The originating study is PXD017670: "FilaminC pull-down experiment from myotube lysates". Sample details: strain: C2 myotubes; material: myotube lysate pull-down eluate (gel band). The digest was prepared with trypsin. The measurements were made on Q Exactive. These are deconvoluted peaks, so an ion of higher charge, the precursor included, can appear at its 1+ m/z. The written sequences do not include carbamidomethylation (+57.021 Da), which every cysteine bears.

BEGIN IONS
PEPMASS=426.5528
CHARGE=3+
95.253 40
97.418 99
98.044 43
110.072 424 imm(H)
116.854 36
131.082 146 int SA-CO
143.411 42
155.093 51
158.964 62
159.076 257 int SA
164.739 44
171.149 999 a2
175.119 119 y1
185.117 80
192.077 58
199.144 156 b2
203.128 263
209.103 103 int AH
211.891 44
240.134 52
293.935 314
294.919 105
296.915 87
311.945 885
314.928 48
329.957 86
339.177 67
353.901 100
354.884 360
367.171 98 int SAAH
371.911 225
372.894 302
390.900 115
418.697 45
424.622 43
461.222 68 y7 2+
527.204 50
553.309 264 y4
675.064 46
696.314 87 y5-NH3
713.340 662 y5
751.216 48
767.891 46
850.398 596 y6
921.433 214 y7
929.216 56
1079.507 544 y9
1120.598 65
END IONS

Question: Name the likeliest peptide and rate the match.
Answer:
  VVSAAHCYKSR	0.99